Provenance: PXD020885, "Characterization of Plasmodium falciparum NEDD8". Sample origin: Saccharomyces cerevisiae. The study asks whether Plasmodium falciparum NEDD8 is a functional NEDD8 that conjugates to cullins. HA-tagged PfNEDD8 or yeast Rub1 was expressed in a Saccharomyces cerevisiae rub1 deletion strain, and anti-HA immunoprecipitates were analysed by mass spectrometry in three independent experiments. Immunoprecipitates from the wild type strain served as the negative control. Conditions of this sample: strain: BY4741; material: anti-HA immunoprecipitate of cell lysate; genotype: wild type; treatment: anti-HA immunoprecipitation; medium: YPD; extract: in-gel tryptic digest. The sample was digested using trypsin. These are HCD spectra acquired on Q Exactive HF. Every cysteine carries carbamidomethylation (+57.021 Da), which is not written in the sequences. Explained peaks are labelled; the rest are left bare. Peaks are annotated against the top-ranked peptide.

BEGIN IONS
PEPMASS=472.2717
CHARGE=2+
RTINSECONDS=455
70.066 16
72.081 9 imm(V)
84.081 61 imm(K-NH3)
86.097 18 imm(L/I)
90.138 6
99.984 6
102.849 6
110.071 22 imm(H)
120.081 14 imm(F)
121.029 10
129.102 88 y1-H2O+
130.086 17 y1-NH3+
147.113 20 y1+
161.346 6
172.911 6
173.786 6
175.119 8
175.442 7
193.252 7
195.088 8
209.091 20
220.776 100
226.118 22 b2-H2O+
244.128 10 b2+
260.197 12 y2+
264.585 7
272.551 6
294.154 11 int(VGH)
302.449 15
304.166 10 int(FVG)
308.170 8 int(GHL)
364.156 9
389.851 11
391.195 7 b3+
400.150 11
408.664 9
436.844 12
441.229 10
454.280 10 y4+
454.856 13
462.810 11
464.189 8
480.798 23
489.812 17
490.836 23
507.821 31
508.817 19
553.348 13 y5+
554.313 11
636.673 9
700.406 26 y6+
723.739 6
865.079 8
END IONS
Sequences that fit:
1. DKFVGHLK: 99%
Modified residues: none | Precursor error: +0.2 ppm | Matched intensity: 44% | Bond coverage: 5 of 7 | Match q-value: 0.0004 | From protein: Manganese resistance protein MNR2 (MNR2, P35724) | Position in protein: 36-43 | Protein's organism: Saccharomyces cerevisiae